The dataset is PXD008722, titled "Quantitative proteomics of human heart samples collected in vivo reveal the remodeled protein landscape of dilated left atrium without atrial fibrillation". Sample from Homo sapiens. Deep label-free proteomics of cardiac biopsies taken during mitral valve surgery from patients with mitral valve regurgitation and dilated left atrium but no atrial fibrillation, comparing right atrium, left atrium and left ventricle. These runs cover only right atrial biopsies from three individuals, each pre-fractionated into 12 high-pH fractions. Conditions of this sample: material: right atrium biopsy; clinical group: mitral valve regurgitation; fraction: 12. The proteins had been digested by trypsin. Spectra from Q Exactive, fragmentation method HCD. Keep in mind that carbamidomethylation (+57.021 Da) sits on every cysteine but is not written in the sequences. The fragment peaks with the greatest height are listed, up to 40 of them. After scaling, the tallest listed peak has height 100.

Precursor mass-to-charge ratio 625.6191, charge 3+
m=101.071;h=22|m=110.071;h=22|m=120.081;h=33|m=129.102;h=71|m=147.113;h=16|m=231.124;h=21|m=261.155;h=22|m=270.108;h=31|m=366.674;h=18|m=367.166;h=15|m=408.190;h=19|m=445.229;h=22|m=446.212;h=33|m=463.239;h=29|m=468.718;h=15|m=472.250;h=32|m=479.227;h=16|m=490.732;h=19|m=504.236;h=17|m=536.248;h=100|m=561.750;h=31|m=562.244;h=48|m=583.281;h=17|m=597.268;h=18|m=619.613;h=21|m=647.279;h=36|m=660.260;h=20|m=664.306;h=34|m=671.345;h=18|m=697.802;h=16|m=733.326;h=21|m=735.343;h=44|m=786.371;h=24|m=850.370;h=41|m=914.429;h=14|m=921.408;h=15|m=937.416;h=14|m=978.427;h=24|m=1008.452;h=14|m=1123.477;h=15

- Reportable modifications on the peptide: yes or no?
  Yep: oxidation on M16.

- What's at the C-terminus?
  K, that is, lysine.

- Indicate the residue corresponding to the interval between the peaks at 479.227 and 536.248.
  Observed 57.021, residue mass 57.021, matched to glycine (G).

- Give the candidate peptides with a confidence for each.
  * QSKHPGDFGADAQGAM(ox)NK - 99%

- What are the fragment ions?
  536.248 [y5] | 129.102 [y1-H2O] | 562.244 [b11-NH3²⁺] | 735.343 [y7] | 850.370 [y8] | 647.279 [y6-NH3] | 664.306 [y6] | 120.081 [imm. F] | 472.250 [y5-CH4SO] | 561.750 [b11-H2O²⁺] | 270.108 [internal PGD] | 463.239 [b4-H2O] | 978.427 [y10] | 786.371 [y8-CH4SO] | 101.071 [a1] | 110.071 [imm. H] | 261.155 [y2] | 733.326 [b7-NH3] | 619.613 [precursor-H2O³⁺] | 408.190 [y3] | 597.268 [b12-H2O²⁺] | 671.345 [y7-CH4SO] | 366.674 [b7-H2O²⁺] | 504.236 [b10-H2O²⁺] | 147.113 [y1] | 697.802 [y14²⁺] | 479.227 [y4] | 367.166 [b7-NH3²⁺] | 921.408 [y9] | 1123.477 [b11-NH3] | 468.718 [b9-H2O²⁺] | 914.429 [y10-CH4SO] | 1008.452 [b10-NH3] | 937.416 [b9-NH3]

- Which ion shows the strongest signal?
  m/z 536.248 is labelled y5, which refers to the last 5 residues (GAMNK), charge 1+.